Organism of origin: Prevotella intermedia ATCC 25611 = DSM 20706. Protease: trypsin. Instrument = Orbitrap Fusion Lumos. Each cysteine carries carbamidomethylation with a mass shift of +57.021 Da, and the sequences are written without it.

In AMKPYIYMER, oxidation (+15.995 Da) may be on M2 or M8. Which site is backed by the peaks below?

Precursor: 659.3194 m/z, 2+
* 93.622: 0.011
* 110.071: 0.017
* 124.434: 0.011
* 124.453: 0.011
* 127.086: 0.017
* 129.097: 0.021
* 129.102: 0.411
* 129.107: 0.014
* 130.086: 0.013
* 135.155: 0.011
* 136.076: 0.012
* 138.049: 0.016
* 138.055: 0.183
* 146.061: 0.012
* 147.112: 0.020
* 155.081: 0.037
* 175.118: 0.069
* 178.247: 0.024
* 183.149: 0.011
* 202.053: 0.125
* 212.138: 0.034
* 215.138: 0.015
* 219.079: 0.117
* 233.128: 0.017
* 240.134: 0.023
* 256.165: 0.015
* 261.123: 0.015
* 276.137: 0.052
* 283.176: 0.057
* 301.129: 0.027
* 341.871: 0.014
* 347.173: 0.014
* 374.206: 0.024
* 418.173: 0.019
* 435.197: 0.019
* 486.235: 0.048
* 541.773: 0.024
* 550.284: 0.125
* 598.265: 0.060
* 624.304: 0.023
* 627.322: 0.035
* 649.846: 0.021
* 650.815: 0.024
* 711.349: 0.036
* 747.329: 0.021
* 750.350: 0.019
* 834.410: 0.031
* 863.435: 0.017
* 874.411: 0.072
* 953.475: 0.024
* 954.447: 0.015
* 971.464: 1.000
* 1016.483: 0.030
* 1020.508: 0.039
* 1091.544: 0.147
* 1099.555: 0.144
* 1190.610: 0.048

When tested against y(8)++ at 550.284, y(7) at 971.464 and y(8) at 1099.555, the placement at M2 holds and the placement at M8 does not. M2 is the site: AM[Oxidation]KPYIYMER.

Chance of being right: 0.99
Interpreted peaks: 971.464 -> y(7); 1099.555 -> y(8); 550.284 -> y(8)++; 219.079 -> b(2); 874.411 -> y(6); 175.118 -> y(1); 598.265 -> y(4); 283.176 -> b(3)-CH4SO; 276.137 -> internal M[Oxidation]K; 486.235 -> y(7)++; 155.081 -> b(2)-CH4SO; 711.349 -> y(5); 627.322 -> p-CH4SO++; 374.206 -> internal PYI; 541.773 -> y(8)-NH3++; 418.173 -> y(3)-NH3; 435.197 -> y(3); 233.128 -> internal PY-CO; 261.123 -> internal PY; 347.173 -> b(3); 136.076 -> imm Y